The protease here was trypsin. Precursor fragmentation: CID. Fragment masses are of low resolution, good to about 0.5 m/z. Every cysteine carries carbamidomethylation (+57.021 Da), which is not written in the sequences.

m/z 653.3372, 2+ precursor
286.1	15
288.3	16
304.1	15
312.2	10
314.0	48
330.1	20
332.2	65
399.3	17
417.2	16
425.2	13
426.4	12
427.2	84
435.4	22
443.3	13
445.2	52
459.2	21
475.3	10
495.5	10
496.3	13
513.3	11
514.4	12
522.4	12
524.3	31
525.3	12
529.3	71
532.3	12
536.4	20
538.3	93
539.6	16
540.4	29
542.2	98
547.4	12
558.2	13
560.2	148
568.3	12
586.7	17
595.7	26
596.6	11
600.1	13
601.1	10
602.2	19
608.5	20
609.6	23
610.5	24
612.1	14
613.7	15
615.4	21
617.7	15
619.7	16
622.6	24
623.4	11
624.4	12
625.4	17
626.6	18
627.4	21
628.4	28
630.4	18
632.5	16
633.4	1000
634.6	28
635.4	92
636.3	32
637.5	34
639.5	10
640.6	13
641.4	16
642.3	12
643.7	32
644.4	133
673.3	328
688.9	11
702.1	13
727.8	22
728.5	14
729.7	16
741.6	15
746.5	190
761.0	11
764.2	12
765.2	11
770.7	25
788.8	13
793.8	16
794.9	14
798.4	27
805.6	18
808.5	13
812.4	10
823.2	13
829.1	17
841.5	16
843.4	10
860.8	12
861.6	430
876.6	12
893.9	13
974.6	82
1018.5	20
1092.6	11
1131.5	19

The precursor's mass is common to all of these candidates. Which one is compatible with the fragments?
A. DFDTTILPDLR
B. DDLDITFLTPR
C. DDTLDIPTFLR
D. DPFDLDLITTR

C
The b and y ions that match come to 6 for A, 6 for B, 16 for C and 4 for D.

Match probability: 99%
Ion assignments:
633.4	y5
861.6	y7
673.3	b6
746.5	y6
560.2	b5
644.4	p-H2O++
542.2	b5-H2O
538.3	y9++
427.2	b4-H2O
974.6	y8
529.3	y9-H2O++
332.2	b3
445.2	b4
314.0	b3-H2O
634.6	y5 isotope
435.4	y3
615.4	y5-H2O